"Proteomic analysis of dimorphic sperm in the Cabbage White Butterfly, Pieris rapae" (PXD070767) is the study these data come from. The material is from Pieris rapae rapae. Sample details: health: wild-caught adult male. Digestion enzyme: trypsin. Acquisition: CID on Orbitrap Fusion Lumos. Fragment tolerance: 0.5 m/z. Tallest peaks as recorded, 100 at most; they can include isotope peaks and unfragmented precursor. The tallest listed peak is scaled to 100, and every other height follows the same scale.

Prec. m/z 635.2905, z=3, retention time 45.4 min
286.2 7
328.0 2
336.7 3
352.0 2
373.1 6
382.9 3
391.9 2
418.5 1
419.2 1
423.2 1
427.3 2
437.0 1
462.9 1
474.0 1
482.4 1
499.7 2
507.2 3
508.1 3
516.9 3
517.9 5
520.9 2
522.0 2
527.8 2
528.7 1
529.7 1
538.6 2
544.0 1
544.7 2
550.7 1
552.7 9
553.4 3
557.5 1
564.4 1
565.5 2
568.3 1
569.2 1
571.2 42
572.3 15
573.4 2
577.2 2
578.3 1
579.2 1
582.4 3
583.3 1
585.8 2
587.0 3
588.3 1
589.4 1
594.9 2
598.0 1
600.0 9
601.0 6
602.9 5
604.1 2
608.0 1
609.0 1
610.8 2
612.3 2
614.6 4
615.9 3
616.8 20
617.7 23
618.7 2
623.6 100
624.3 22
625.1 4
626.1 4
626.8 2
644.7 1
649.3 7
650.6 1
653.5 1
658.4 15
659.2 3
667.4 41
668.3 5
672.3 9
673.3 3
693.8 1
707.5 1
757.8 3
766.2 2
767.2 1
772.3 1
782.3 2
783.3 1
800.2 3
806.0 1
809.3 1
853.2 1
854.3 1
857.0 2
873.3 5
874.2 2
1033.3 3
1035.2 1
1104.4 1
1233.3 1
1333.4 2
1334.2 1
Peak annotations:
| m/z | ion |
|---|---|
| 373.1 | y3+ |
| 571.2 | y5+ |
| 286.2 | y5++ |
| 672.3 | y6+ |
| 336.7 | y6++ |
| 873.3 | b8+ |
| 1033.3 | b9+ |
| 552.7 | b10++ |
| 616.8 | b11++ |
| 667.4 | b12++ |
| 427.3 | y8-H2O++ |
| 507.2 | y9-H2O++ |
| 658.4 | b12-H2O++ |
| 572.3 | y5+ isotope |
| 673.3 | y6+ isotope |
| 874.2 | b8+ isotope |
Best candidate: ATDGHDYIC(cam)AQTPTPTR 99%
PTMs: carbamidomethylation on C9 | Calculated mass: 1902.8530 Da | Observed mass: 1902.850 Da | Residues whose order the peaks leave open: A1-I8, P13-T14, P15-R17